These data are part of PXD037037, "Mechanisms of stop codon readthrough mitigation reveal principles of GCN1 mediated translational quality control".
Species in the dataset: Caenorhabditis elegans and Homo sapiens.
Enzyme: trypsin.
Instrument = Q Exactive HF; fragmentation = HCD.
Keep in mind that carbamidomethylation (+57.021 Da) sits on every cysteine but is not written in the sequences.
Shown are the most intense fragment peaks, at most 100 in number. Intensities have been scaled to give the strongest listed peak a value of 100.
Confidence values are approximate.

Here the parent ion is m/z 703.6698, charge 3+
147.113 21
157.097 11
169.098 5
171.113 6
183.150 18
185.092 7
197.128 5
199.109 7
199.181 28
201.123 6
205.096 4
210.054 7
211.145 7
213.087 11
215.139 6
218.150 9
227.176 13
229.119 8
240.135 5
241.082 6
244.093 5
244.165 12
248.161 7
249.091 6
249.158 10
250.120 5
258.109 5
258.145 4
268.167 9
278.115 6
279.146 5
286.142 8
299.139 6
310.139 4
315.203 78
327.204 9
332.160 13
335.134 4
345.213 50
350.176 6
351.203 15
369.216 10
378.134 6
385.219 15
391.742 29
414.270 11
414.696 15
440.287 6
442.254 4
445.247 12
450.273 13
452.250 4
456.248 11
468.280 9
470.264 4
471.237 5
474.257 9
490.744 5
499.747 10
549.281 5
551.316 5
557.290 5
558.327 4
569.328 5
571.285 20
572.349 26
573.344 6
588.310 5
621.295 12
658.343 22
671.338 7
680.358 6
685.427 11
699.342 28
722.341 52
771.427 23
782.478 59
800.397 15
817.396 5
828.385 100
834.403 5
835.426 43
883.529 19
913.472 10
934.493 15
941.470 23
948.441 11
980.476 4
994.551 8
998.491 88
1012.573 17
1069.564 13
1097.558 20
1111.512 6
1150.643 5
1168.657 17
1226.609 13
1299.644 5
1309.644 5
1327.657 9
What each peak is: 147.113 [y1], 248.161 [y2], 345.213 [y3], 474.257 [y4], 621.295 [y5], 722.341 [y6], 835.426 [y7], 998.491 [y8], 499.747 [y8(2+)], 227.176 [b2], 470.264 [b4], 671.338 [b7], 834.403 [b8], 948.441 [b9], 1111.512 [b10], 327.204 [y3-18], 456.248 [y4-18], 229.119 [y4-17(2+)], 658.343 [y6-64], 771.427 [y7-64], 934.493 [y8-64], 980.476 [y8-18], 490.744 [y8-18(2+)], 452.250 [b4-18], 199.181 [a2], 335.134 [int(GYN)], 378.134 [int(TM(ox)E)]
Suggested sequence: LLDQGSGYNYYITM(ox)EPTK - firm, 99%
Modifications: oxidation on M14
Elemental formula: C94H141N21O32S
Theoretical neutral mass: 2107.9772 Da
Bond coverage: 13 of 17
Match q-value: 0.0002
Taxon: Caenorhabditis elegans
Order not fixed by the main ion series: D3-Q4, G5-G7
Likely co-fragmented peptide: RLDGEQEIGVETPIGTVPAK/3 at m/z 703.71, with 218.150 [y2], 315.203 [y3], 385.219 [b3], 414.270 [y4], 571.285 [b5], 685.427 [y7], 699.342 [b6], 782.478 [y8], 828.385 [b7], 883.529 [y9], 941.470 [b8], 1012.573 [y10], 1097.558 [b10], 1168.657 [y12], 1226.609 [b11], 1327.657 [b12]